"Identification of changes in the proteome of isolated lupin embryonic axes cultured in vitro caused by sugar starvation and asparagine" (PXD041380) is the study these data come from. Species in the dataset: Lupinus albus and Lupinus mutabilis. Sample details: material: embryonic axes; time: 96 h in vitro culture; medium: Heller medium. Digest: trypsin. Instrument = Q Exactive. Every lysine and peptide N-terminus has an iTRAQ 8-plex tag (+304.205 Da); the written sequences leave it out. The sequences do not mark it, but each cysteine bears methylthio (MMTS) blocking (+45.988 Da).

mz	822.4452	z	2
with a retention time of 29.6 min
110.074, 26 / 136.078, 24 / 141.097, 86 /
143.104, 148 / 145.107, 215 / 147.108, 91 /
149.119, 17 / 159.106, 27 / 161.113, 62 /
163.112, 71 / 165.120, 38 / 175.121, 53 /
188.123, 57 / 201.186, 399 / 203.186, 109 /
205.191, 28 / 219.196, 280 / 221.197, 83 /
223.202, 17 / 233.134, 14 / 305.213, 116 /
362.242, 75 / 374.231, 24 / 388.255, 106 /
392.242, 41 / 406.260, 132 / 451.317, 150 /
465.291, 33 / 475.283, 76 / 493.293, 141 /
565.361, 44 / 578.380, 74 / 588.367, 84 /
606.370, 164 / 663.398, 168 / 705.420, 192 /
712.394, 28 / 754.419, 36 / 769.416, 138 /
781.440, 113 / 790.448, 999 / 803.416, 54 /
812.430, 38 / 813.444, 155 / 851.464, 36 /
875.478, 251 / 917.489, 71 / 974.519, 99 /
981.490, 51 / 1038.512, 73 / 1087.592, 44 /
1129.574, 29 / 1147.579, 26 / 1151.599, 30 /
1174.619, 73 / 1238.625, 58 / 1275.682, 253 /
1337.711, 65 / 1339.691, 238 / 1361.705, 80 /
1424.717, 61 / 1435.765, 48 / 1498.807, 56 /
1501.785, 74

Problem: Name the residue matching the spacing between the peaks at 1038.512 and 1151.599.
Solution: That is a gap of 113.087, so it matches leucine or isoleucine (L/I) (residue mass 113.084).

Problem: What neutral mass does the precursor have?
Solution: With 1.00728 as the proton mass, (m/z − 1.00728) × 2 = 1642.876 Da.

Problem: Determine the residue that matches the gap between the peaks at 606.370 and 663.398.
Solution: The difference is 57.028, which corresponds to glycine (G), residue mass 57.021.

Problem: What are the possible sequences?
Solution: TSLGPN[+0.9840]GM[+15.9949]NK 99%

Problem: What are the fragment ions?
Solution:
- 790.448: p-CH4SO++
- 875.478: b6
- 705.420: y4-CH4SO
- 663.398: b4
- 606.370: b3
- 813.444: p-H2O++
- 451.317: y1
- 493.293: b2
- 769.416: y4
- 406.260: b1
- 305.213: whole tag
- 974.519: y7-CH4SO
- 588.367: b3-H2O
- 475.283: b2-H2O
- 578.380: a3
- 1038.512: y7
- 1238.625: y9
- 981.490: y6
- 565.361: y2
- 465.291: a2
- 1151.599: y8
- 1129.574: b9-CH4SO
- 712.394: y3

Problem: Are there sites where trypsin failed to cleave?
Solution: There are none.

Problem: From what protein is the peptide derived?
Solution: CCT-theta (Lalb_Chr21g0316131, A0A6A4NUB8, Lupinus albus), residues 45 to 54 (other genes whose proteins hold it: 2).